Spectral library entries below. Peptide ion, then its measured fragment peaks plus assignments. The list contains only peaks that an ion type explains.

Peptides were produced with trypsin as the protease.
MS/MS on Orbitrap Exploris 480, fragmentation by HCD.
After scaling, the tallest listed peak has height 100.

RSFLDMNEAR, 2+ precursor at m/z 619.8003
1) 120.08[100] "imm. F"
2) 157.11[3] "y1-H2O"
3) 158.09[5] "y1-NH3"
4) 175.12[20] "y1"
5) 246.16[16] "y2"
6) 504.29[2] "b4"
7) 610.80[3] "precursor-H2O++"
8) 611.29[22] "precursor-NH3++"
9) 735.30[3] "y6"
10) 750.36[3] "b6"
11) 848.41[3] "y7"
12) 864.40[3] "b7"
13) 965.46[6] "a8"
14) 976.43[3] "b8-NH3"
15) 993.44[11] "b8"
16) 995.47[4] "y8"
17) 1064.49[3] "b9"
18) 1065.48[2] "y9-NH3"
Match probability: 0.99

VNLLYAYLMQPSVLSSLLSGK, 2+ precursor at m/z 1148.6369
1) 129.10[3] "y1-H2O"
2) 136.08[10] "imm. Y"
3) 147.11[3] "y1"
4) 197.09[3] "b2-NH3"
5) 199.18[4] "int(LL-CO)"
6) 200.14[6] "int(NL-CO)"
7) 204.13[6] "y2"
8) 214.12[50] "b2"
9) 227.18[5] "int(LL)"
10) 228.13[11] "int(NL)"
11) 235.11[4] "int(YA)"
12) 249.16[4] "int(LY-CO)"
13) 260.11[3] "int(MQ)"
14) 277.15[7] "int(LY)"
15) 284.16[3] "int(PSV)"
16) 291.17[16] "y3"
17) 327.20[54] "b3"
18) 341.22[19] "int(NLL)"
19) 348.19[11] "int(LYA)"
20) 390.24[3] "int(LLY)"
21) 397.24[5] "int(PSVL)"
22) 398.17[7] "int(YAY)"
23) 404.25[10] "y4"
24) 423.26[3] "b4-NH3"
25) 440.29[11] "b4"
26) 461.28[4] "int(LLYA)"
27) 484.27[4] "int(PSVLS)"
28) 504.28[9] "int(NLLY)"
29) 571.31[3] "int(PSVLSS)"
30) 603.35[7] "b5"
31) 604.36[13] "y6"
32) 657.36[9] "b6-NH3"
33) 674.39[14] "b6"
34) 691.40[20] "y7"
35) 804.48[17] "y8"
36) 809.45[3] "a7"
37) 820.42[9] "b7-NH3"
38) 837.45[13] "b7"
39) 903.55[4] "y9"
40) 933.50[6] "b8-NH3"
41) 950.53[8] "b8"
42) 990.58[4] "y10"
43) 1069.62[6] "y11-H2O"
44) 1081.58[3] "b9"
45) 1087.63[100] "y11"
46) 1197.69[7] "y12-H2O"
47) 1198.67[21] "y12-NH3"
48) 1215.69[19] "y12"
49) 1346.73[36] "y13"
50) 1459.82[23] "y14"
51) 1622.89[21] "y15"
52) 1693.93[16] "y16"
53) 1856.99[10] "y17"
54) 1857.98[13] "y17 isotope"
Match probability: 0.99